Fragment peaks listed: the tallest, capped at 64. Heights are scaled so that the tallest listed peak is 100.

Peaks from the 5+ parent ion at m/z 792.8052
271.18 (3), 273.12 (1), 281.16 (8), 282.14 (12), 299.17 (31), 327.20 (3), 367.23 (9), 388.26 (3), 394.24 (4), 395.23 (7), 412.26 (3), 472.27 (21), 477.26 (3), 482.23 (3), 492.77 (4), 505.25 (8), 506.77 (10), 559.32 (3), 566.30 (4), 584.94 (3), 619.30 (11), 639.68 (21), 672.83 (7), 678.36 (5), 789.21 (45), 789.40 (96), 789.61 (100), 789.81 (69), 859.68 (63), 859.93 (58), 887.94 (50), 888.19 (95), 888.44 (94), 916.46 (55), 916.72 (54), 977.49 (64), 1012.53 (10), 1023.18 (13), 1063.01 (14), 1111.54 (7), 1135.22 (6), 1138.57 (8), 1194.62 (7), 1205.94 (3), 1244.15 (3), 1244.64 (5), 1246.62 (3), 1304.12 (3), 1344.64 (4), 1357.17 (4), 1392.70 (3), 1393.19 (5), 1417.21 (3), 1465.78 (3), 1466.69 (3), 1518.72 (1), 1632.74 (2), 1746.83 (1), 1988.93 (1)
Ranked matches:
- QAVINGPNVHPGASMVINEDGSRTALSSVDAAQREAVAK, 0.90
Elemental formula: C165H275N53O58S
Intensity explained: 48%
Cleavages seen: 10 of 38
From protein: DNA-directed RNA polymerase I subunit RPA1 (Polr1a, O35134)
Location: 489-527
Protein's organism: Mus musculus
Neutral mass: 3958.990 Da
Stretches of unproven order: Q1-V3, N5-V9, G12-M15, I17-D20, G21-D30, A31-E35, A36-K39
Peak labels:
  271.18 a3
  281.16 b3-H2O
  282.14 b3-NH3
  299.17 b3
  327.20 internal VIN
  388.26 y4
  394.24 b4-H2O
  395.23 b4-NH3
  412.26 b4
  472.27 y9++
  506.77 b10-H2O++
  566.30 b6-NH3
  639.68 y19+++
  789.21 parent-H2O^5
  789.40 parent-NH3^5
  789.61 parent-NH3^5 isotope
  789.81 parent-NH3^5 2nd isotope
  977.49 y29+++
  1012.53 b10-H2O
  1023.18 y30+++
  1194.62 y23++
  1244.15 y24++
  1244.64 y24++ isotope
  1393.19 b28-H2O++
  1417.21 y28++

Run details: Sample species: Mus musculus. Digest: trypsin. Instrument: Q Exactive HF-X (fragmentation by HCD).